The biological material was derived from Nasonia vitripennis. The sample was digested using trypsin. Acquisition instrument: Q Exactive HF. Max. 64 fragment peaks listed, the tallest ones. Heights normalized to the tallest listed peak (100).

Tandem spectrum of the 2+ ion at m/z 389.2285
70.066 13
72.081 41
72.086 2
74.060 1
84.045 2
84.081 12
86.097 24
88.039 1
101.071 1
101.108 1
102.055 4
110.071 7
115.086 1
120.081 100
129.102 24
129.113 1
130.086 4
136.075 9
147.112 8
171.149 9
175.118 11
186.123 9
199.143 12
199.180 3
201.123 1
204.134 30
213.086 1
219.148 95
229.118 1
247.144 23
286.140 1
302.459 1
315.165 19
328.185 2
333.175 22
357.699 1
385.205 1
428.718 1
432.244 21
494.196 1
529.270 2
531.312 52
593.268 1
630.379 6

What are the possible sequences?
FVVVEGK
Probability correct: 99%
Alternative assignments: none in contention

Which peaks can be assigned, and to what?
72.081 = immonium V, 84.045 = immonium E-18, 84.081 = immonium K-17, 101.108 = immonium K, 102.055 = immonium E, 120.081 = immonium F, 129.102 = y1-18, 130.086 = y1-17, 147.112 = y1, 171.149 = VV-28 internal, 186.123 = y2-18, 199.143 = VV internal, 201.123 = VE-28 internal, 204.134 = y2, 219.148 = a2, 229.118 = VE internal, 247.144 = b2, 286.140 = VEG internal, 315.165 = y3-18, 328.185 = VVE internal, 333.175 = y3, 385.205 = VVEG internal, 432.244 = y4, 531.312 = y5, 630.379 = y6

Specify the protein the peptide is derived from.
SHSP domain-containing protein (100118094, A0A7M7TCA2), residues 107 to 113.

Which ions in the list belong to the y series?
y1, y2, y3, y4, y5 and y6.

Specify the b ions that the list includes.
b2.